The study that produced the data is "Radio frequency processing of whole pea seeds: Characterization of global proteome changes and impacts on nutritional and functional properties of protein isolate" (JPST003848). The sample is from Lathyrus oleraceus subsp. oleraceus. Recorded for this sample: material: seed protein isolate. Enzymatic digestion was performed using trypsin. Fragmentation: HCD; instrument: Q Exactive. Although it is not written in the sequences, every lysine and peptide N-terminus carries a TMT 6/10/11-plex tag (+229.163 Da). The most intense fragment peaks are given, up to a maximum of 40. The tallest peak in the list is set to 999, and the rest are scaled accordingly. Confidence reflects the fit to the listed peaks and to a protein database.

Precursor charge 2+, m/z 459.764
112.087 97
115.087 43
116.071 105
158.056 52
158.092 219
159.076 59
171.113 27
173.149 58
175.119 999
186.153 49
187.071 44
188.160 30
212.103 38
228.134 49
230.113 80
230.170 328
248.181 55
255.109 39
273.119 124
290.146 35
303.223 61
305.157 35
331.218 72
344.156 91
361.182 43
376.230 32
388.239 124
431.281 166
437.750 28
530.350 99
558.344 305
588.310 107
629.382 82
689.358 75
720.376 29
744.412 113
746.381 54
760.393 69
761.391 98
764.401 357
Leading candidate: TGAVADR - 95%
Modifications: only the fixed ones; Calculated mass: 917.5133 Da; Cleavages seen: 5 of 6; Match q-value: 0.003; Protein match: Late embryogenesis abundant protein ECP63-like domain-containing protein (KIW84_062107, A0A9D5A5D8); Protein positions: 333-339; Neutral mass: 917.513 Da
Assignments: 112.087: immonium R-NH3, 158.092: y1-NH3, 159.076: AD-CO internal, 171.113: AV internal, 175.119: y1, 187.071: AD internal, 228.134: GAV internal, 230.170: cleaved tag, 273.119: y2-NH3, 290.146: y2, 303.223: a1, 331.218: b1, 344.156: y3-NH3, 361.182: y3, 388.239: b2, 431.281: a3, 530.350: a4, 558.344: b4, 588.310: y6, 629.382: b5, 744.412: b6